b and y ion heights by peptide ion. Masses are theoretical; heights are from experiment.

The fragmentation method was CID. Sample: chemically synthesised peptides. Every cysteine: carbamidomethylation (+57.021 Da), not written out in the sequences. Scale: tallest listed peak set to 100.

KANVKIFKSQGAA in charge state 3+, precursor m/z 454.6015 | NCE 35
157.59 -> 1 = b3++
161.09 -> 4 = y2
200.14 -> 1 = b2
218.11 -> 3 = y3
271.18 -> 3 = b5++
314.18 -> 9 = b3
327.72 -> 12 = b6++
346.17 -> 4 = y4
354.69 -> 5 = y7++
401.25 -> 27 = b7++
411.23 -> 34 = y8++
413.25 -> 89 = b4
433.20 -> 29 = y5
465.30 -> 8 = b8++
475.28 -> 2 = y9++
508.82 -> 9 = b9++
524.81 -> 10 = y10++
541.35 -> 22 = b5
561.30 -> 15 = y6
572.85 -> 26 = b10++
581.83 -> 16 = y11++
601.36 -> 26 = b11++
617.35 -> 94 = y12++
636.87 -> 100 = b12++
654.43 -> 3 = b6
708.37 -> 31 = y7
801.50 -> 2 = b7
821.45 -> 10 = y8
949.55 -> 1 = y9
1016.63 -> 1 = b9
1144.68 -> 2 = b10

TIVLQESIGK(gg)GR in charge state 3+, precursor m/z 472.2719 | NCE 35
215.14 -> 15 = b2
232.14 -> 1 = y2
266.15 -> 1 = y4++
314.21 -> 3 = b3
322.70 -> 1 = y5++
366.21 -> 1 = y6++
427.29 -> 1 = b4
430.73 -> 1 = y7++
494.76 -> 3 = y8++
531.30 -> 7 = y4
551.30 -> 15 = y9++
555.35 -> 2 = b5
592.34 -> 4 = b10++
600.84 -> 100 = y10++
644.38 -> 2 = y5
657.38 -> 1 = y11++

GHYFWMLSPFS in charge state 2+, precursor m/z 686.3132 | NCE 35
253.12 -> 3 = y2
346.15 -> 2 = b5++
350.17 -> 27 = y3
358.15 -> 1 = b3
411.67 -> 2 = b6++
437.20 -> 33 = y4
468.22 -> 11 = b7++
505.22 -> 4 = b4
511.73 -> 3 = b8++
550.29 -> 5 = y5
560.26 -> 4 = b9++
633.79 -> 100 = b10++
657.80 -> 58 = y10++
822.34 -> 9 = b6
867.41 -> 4 = y7
935.42 -> 46 = b7
1022.46 -> 56 = b8